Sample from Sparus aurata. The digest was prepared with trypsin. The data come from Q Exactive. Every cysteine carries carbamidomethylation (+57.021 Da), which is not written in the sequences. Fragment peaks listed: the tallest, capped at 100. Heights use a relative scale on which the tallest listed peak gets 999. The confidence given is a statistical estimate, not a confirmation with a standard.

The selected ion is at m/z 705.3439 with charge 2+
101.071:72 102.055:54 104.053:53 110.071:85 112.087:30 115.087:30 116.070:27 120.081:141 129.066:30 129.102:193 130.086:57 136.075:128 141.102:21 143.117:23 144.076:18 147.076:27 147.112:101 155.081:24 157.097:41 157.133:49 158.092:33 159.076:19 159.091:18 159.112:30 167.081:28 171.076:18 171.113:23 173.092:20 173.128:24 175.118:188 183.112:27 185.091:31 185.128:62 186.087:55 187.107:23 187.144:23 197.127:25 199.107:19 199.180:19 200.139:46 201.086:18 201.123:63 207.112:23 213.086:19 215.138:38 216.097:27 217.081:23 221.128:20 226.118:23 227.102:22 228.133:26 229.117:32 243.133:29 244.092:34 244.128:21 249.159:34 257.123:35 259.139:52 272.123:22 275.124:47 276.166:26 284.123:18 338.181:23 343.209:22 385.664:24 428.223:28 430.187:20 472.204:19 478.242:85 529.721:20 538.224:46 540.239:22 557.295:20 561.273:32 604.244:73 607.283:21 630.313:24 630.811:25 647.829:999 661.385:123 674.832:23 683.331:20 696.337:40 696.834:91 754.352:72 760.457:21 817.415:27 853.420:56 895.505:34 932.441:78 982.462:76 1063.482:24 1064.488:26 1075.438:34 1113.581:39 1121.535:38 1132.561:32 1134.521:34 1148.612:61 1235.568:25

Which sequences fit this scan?
DGVREVFEMATR (99%)

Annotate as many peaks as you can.
y1 (175.118) | y2 (276.166) | y4 (478.242) | y5 (607.283) | y6 (754.352) | y7 (853.420) | y8 (982.462) | y11(2+) (647.829) | b3 (272.123) | b4 (428.223) | b8 (932.441) | b9 (1063.482) | b10 (1134.521) | b11 (1235.568) | y1-NH3 (158.092) | y2-NH3 (259.139) | y9-NH3 (1121.535) | y9-NH3(2+) (561.273) | b5-NH3 (540.239) | a3 (244.128) | parent-H2O(2+) (696.337) | parent-NH3(2+) (696.834) | int GV-CO (129.102) | int AT-H2O (155.081) | int GV (157.097) | int AT (173.092) | int EV-CO (201.123) | int EV (229.117) | imm. E (102.055) | imm. M (104.053) | imm. R-NH3 (112.087) | imm. F (120.081) | b9 M+1 (1064.488)

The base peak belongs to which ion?
Assignment for m/z 647.829: y11(2+), i.e. the last 11 residues (GVREVFEMATR), charge 2+.

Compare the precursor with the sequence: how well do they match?
Expected m/z 705.3457; deviation -2.6 ppm.

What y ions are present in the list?
y1, y2, y4, y5, y6, y7, y8 and y11.

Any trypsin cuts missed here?
1 (after R4).